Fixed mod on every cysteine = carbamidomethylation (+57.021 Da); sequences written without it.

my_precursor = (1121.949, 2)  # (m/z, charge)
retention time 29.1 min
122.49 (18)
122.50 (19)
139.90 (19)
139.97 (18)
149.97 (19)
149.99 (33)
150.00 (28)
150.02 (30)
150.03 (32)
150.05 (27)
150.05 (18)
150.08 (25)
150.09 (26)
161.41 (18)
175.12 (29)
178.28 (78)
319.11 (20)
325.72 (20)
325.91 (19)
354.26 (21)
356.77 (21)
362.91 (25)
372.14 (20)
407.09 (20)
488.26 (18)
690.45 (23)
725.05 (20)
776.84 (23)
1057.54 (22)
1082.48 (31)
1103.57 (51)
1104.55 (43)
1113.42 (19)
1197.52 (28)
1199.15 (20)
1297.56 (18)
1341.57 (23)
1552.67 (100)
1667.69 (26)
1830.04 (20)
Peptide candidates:
1. ACSAGEDPNGSDSSDSAFQNAR (confidence 90%)
Elemental formula: C86H131N29O40S
Bonds covered: 8 of 21
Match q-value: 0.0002
Stretches of unproven order: A1-S3, A4-E6, P8-N9, G10-S11, S13-F18, Q19-A21
Peaks accounted for:
  1552.67 y15
  1082.48 y10
  175.12 y1
  1197.52 y11
  1667.69 y16
  1341.57 y13
  776.84 y15++
  372.14 b4-H2O
  319.11 b3
  488.26 y4

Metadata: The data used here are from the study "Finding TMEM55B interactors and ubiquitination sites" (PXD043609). The biological material was derived from Homo sapiens. The sample: strain: U2OS; material: cells; genotype: overexpression of TMEM55B-GFP; extract: GFP immunoprecipitation, gel bands. Digest: trypsin. The fragmentation method was HCD, and the measurements were made on Orbitrap Fusion Lumos.